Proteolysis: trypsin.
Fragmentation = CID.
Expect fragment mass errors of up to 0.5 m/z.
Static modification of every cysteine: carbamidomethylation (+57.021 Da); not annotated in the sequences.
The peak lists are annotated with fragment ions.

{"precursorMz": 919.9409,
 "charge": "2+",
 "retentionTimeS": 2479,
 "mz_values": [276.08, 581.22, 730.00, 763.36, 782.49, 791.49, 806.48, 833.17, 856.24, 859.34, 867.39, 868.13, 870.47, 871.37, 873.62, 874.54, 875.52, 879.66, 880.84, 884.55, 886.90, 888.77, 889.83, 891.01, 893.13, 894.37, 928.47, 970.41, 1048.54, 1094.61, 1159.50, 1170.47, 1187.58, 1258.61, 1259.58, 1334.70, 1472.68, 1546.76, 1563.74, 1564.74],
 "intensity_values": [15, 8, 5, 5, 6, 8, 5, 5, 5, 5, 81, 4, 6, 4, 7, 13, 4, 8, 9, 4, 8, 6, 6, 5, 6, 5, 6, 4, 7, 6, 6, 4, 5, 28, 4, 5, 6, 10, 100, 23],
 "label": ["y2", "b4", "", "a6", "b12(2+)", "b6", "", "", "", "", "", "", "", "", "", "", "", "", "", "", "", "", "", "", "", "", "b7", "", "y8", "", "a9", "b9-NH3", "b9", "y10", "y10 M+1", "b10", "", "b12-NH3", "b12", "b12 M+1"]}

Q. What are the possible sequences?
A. FYNRPLHCVFNDTR (confidence 99%)

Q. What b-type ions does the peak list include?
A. b4, b6, b7, b9, b10 and b12.